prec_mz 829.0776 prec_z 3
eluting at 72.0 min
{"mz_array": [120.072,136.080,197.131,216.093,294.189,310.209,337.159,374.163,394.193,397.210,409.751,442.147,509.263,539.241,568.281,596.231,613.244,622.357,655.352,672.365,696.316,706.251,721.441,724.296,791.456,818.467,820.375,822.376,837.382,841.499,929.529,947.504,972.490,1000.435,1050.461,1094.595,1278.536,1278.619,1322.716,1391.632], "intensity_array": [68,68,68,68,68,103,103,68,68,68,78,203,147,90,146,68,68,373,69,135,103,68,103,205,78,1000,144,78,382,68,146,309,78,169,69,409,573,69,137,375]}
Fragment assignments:
m/z 818.467: y7
m/z 1278.536: b11
m/z 1094.595: y9
m/z 837.382: b8
m/z 1391.632: b12
m/z 622.357: y5
m/z 947.504: y8
m/z 724.296: b7
m/z 1000.435: b9
m/z 509.263: y4
m/z 1322.716: y11
m/z 672.365: internal PVLSQF
m/z 310.209: internal PVL
m/z 337.159: internal AHQ
m/z 696.316: b12^2+
m/z 596.231: b6
Putative IDs:
1) DNSAAHQIYYDLFEPVLSQFK - firm, 99%
Molecular formula: C115H165N27O35 | Explained intensity: 69% | Bond coverage: 11 of 20 | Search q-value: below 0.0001 | Source protein: Protein FAM151A (Fam151a, Q8QZW3) | Organism: Mus musculus | Measured neutral mass: 2484.211 Da

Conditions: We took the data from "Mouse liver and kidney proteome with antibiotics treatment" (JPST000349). Material from Mus musculus was analysed. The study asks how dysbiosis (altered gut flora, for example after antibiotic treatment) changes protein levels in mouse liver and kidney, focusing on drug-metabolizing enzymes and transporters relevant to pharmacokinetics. Digested with trypsin. Data acquired on TripleTOF 5600.